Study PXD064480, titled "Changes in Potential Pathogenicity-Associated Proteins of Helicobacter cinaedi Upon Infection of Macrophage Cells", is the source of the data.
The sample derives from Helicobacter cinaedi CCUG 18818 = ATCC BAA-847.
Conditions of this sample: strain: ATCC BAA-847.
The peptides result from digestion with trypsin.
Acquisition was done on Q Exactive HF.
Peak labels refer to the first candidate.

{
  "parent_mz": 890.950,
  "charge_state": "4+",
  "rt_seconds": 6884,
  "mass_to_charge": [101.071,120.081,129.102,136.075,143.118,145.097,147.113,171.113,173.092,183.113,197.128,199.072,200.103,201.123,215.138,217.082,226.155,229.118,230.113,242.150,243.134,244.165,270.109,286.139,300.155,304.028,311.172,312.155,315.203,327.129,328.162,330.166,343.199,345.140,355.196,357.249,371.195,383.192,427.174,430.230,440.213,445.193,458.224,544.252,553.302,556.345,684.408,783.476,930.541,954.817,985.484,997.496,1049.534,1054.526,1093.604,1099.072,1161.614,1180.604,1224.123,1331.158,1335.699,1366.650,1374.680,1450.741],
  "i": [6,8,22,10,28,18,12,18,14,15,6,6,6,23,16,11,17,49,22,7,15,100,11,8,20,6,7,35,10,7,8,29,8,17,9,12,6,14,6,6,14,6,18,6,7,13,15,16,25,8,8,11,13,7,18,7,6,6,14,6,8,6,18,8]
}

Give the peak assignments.
147.113: y1 +K
244.165: y2 +P
357.249: y3 +I
556.345: y5 +AQ
684.408: y6 +Q
783.476: y7 +V
930.541: y8 +F
1093.604: y9 +Y
1335.699: y11 +NQ
1450.741: y12 +D
985.484: y16(2+)
1049.534: y17(2+) +K
1099.072: y18(2+) +V
1180.604: y19(2+) +Y
1224.123: y20(2+) +S
1331.158: y22(2+) +DV
1374.680: y23(2+) +S
997.496: y25(3+) +EL
229.118: b2 +LD
330.166: b3 +T
458.224: b5 +AG
129.102: y1-H2O
226.155: y2-H2O
312.155: b3-H2O
383.192: b4-H2O
440.213: b5-H2O
553.302: b6-H2O
201.123: a2
430.230: a5
143.118: int GI-CO
145.097: int TA-CO
171.113: int GI
173.092: int TA
199.072: int DT-H2O
200.103: int QA
215.138: int IE-CO
217.082: int DT
230.113: int TAG
242.150: int QI
243.134: int IE
300.155: int GIE
328.162: int QAQ
343.199: int VKD
345.140: int DTAG
371.195: int AGIE
445.193: int ELSD
101.071: Imm-Q
120.081: Imm-F
136.075: Imm-Y

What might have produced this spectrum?
LDTAGIELSDVSYVKDEFKDNQYFVQAQIPK [99%]

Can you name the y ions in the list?
y1, y2, y3, y5, y6, y7, y8, y9, y11, y12, y16, y17, y18, y19, y20, y22, y23 and y25.